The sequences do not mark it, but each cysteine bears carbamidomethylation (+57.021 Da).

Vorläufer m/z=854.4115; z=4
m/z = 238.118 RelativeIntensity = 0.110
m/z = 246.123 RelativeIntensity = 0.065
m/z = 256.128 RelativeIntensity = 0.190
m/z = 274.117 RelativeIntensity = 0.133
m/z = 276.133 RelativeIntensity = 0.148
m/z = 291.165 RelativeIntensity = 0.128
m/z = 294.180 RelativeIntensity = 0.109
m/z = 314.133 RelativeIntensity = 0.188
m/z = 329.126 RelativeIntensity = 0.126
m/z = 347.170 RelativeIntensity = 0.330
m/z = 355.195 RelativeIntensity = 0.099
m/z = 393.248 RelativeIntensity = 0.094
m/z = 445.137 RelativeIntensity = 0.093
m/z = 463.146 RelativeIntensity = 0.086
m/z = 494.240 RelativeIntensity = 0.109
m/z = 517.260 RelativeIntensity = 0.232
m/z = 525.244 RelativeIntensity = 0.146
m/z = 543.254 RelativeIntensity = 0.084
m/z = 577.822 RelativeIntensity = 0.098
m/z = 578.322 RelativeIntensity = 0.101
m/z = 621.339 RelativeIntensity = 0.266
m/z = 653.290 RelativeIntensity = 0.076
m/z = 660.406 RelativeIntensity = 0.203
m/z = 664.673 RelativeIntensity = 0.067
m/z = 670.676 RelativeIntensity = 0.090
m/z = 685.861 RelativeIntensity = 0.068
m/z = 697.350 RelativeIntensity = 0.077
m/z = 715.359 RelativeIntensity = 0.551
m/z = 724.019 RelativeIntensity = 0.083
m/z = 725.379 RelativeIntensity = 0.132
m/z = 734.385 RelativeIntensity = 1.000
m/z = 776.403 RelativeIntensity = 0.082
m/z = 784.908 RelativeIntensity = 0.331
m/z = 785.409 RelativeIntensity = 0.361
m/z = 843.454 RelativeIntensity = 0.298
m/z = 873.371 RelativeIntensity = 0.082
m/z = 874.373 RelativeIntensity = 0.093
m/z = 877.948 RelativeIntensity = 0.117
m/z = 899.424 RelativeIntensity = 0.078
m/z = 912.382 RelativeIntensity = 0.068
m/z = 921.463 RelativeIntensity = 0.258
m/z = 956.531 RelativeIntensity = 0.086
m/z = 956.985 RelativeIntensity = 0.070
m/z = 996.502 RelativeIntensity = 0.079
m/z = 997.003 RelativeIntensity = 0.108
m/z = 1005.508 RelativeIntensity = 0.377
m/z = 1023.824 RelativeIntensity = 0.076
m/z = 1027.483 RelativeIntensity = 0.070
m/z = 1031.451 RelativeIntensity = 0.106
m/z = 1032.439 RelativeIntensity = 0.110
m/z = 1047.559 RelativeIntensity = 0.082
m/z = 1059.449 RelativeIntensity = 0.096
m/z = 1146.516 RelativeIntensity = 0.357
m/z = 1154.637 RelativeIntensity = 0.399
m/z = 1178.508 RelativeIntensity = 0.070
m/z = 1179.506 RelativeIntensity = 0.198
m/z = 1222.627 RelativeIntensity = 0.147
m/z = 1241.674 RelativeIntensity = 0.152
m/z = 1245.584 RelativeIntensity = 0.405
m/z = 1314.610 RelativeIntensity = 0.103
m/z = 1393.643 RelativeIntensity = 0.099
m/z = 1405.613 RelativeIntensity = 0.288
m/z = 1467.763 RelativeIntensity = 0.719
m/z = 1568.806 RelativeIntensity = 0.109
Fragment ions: 291.165 = y3 | 517.260 = y5 | 715.359 = y7 | 843.454 = y8 | 956.531 = y9 | 1154.637 = y11 | 577.822 = y11 2+ | 1241.674 = y12 | 621.339 = y12 2+ | 685.861 = y13 2+ | 1467.763 = y14 | 734.385 = y14 2+ | 1568.806 = y15 | 784.908 = y15 2+ | 877.948 = y16 2+ | 921.463 = y17 2+ | 956.985 = y18 2+ | 1005.508 = y19 2+ | 670.676 = y19 3+ | 724.019 = y20 3+ | 347.170 = b3 | 494.240 = b4 | 1146.516 = b10 | 1245.584 = b11 | 1405.613 = b12 | 697.350 = y7-H2O | 725.379 = y14-H2O 2+ | 996.502 = y19-H2O 2+ | 997.003 = y19-NH3 2+ | 238.118 = internal PAS-H2O | 246.123 = internal SW-CO | 256.128 = internal PAS | 274.117 = internal SW | 276.133 = internal FQ | 314.133 = internal PES | 329.126 = internal CPA | 543.254 = internal PASWT | 578.322 = y11 2+ isotope | 785.409 = y15 2+ isotope
Call: AFQFVETHGEVCPASWTPESPTIKPTPEGSK (very strong, 99%)
Chemical formula: C153H228N38O49S | Calculated mass: 3413.6238 Da | Precursor mass error: -2.0 ppm | Cleavages seen: 18 of 30 | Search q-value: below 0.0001 | Source protein: Thioredoxin-dependent peroxide reductase, mitochondrial (PRDX3, A0A671XM95) | Position in protein: 230-260 | Taxon: Sparus aurata | Precursor neutral mass: 3413.617 Da | Order taken from the database: A1-Q3, V5-E10, P21-T22, P25-T26, P27-E28, G29-K31

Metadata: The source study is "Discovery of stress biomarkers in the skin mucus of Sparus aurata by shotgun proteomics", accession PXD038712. The material is from Sparus aurata. Sample conditions: material: skin mucus; treatment: repeated net-handling. Proteolytic enzyme: trypsin. The data come from Q Exactive.